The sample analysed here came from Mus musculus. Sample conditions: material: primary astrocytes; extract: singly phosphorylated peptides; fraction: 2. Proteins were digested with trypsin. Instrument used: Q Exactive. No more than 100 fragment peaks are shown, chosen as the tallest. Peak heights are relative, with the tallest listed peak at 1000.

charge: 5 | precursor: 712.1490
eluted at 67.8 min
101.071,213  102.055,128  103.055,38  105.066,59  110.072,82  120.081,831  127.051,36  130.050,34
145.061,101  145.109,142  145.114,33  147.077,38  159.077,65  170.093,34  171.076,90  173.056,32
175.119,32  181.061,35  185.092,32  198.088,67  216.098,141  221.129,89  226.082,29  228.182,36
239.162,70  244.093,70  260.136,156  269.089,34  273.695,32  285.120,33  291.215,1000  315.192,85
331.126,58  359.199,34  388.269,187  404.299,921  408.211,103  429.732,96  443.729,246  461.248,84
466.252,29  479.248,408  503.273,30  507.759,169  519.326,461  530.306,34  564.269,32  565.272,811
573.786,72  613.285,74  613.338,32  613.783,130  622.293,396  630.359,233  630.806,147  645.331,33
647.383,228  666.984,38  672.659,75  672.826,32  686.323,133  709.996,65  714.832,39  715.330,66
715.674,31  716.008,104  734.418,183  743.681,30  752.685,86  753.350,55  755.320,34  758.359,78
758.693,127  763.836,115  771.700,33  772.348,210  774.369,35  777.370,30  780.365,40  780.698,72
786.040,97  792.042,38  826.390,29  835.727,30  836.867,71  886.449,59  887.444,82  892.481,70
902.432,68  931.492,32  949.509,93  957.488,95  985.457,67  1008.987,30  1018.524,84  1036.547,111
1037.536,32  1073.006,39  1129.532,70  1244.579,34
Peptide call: [iTRAQ4plex]-DSRPSQAAGDNQGDEAK[iTRAQ4plex]EQTFSGGTSQDIK[iTRAQ4plex]
Est. probability: 0.99
Alternatives: nothing close
Formula: C137[13C]9H234N43[15N]3O57 | Monoisotopic mass: 3555.7039 Da | Share of listed intensity explained: 78% | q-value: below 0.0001 | Source protein: Thyroid hormone receptor-associated protein 3 (Thrap3, Q569Z6) | Position in protein: 186-215 | Measured neutral mass: 3555.709 Da | Order taken from the database: S2-R3, P4-Q6, A16-K17, G24-T25
Ions assigned:
291.215 → y1
404.299 → y2
120.081 → imm. F
565.272 → b10²⁺
519.326 → y3
479.248 → b8²⁺
622.293 → b11²⁺
443.729 → b7²⁺
630.359 → y4-NH3
647.383 → y4
101.071 → imm. Q
772.348 → b14²⁺
734.418 → y5
507.759 → b9²⁺
260.136 → b1
145.109 → cleaved tag
216.098 → internal SQ
686.323 → b12²⁺
613.783 → b11-NH3²⁺
102.055 → imm. E
758.693 → b19³⁺ iso1
763.836 → b14-NH3²⁺
1036.547 → y9
408.211 → b6²⁺
145.061 → internal SG
957.488 → b8
949.509 → y8
315.192 → y4-H2O²⁺
1018.524 → y9-H2O
758.359 → b19³⁺
672.659 → b17³⁺
613.285 → b11-H2O²⁺
836.867 → b15²⁺
244.093 → internal QD
1129.532 → b10
892.481 → y7
198.088 → internal SQ-H2O
715.330 → b13²⁺ iso1
159.077 → internal GT
886.449 → b7
331.126 → internal SQD
714.832 → b13²⁺
1073.006 → b18²⁺
792.042 → b20³⁺
127.051 → internal SG-H2O
530.306 → internal K[iTRAQ4plex]EQ
359.199 → y5-NH3²⁺
931.492 → y8-H2O
185.092 → internal PS
173.056 → internal GD
715.674 → b18³⁺
503.273 → b3
466.252 → y8-H2O²⁺